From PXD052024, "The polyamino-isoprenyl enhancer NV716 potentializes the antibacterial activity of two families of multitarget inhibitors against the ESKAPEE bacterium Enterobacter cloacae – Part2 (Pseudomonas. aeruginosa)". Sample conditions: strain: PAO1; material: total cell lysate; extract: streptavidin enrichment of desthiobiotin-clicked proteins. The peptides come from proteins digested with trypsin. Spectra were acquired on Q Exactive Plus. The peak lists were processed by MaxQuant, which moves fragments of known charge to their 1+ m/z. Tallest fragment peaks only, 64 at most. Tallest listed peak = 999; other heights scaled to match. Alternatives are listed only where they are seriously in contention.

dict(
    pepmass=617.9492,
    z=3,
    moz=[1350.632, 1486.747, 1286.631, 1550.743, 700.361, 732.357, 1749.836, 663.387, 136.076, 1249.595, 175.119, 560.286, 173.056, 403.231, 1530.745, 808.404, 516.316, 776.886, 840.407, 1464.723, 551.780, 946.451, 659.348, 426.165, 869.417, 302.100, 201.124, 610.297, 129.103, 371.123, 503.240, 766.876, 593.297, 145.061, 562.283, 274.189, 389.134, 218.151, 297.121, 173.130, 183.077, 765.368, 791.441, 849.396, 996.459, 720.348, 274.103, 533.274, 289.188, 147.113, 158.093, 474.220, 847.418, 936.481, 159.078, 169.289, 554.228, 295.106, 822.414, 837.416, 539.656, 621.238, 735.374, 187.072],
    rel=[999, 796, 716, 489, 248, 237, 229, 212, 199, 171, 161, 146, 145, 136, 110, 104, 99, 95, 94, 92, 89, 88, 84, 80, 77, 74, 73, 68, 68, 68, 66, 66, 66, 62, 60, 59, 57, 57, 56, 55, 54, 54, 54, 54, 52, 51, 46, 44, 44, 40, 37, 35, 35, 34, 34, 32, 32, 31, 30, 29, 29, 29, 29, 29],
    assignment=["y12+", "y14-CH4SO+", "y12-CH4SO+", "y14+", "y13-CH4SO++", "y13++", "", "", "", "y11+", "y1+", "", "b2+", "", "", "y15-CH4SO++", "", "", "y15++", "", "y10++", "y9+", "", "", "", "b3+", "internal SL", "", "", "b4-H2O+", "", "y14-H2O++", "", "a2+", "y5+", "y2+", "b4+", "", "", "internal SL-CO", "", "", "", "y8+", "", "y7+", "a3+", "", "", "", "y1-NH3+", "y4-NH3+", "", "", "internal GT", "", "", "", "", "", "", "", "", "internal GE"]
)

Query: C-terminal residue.
Arginine, written R.

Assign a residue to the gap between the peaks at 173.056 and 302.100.
That is a gap of 129.044, so it matches glutamate (E) (residue mass 129.043).

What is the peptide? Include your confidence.
N(deam)GESLTM(ox)RPEGTAGC(cam)VR
Estimated confidence: 0.90

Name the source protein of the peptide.
Histidine--tRNA ligase (hisS, Q9HXJ5), residues 74 to 90.